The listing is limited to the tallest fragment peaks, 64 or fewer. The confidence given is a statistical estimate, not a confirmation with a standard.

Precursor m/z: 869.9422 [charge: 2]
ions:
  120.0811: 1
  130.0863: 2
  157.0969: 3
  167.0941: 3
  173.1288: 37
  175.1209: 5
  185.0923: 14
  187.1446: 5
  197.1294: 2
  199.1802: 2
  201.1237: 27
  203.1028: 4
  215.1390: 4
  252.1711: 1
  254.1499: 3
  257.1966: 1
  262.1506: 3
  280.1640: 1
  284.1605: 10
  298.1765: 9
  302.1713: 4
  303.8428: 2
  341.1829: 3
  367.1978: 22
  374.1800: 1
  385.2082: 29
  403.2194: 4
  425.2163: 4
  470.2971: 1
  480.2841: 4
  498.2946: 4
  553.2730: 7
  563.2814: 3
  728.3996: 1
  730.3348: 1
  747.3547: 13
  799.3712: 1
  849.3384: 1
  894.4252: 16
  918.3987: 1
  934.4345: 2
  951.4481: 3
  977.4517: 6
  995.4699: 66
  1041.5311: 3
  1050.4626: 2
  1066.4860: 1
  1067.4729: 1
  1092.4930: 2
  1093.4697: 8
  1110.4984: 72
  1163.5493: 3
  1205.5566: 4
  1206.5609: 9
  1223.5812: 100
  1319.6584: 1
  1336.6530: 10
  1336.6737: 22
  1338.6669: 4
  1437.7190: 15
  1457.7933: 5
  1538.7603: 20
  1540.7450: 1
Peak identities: y1 175.1209; y2 262.1506; y3 425.2163; y4 553.2730; y5 747.3547; y6 894.4252; y7 995.4699; y8 1110.4984; y9 1223.5812; y10 1336.6737; y11 1437.7190; y12 1538.7603; b2 201.1237; b3 302.1713; b4 403.2194; y5-17 730.3348; y7-18 977.4517; y8-18 1092.4930; y8-17 1093.4697; y9-17 1206.5609; b3-18 284.1605; b4-18 385.2082; b5-18 498.2946; a2 173.1288; internal TT-18 185.0923; internal IT-28 187.1446; internal IT-18 197.1294; internal TT 203.1028; internal IT 215.1390; immonium F 120.0811
Top candidate: SITTIIDTFH[Carbamidomethyl]QYSR
Certainty: strong, 90%
PTMs: carbamidomethylation on H10
Monoisotopic mass: 1737.8686 Da
Mass error: +0.7 ppm

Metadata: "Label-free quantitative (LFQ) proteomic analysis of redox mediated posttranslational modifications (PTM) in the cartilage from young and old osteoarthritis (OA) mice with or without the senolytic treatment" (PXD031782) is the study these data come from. The origin of the sample is Mus musculus. Sample details: strain: C57BL/6; material: knee joint cartilage; health: osteoarthritis (anterior cruciate ligament transection). The peptides come from proteins digested with trypsin. Acquisition instrument: Q Exactive HF.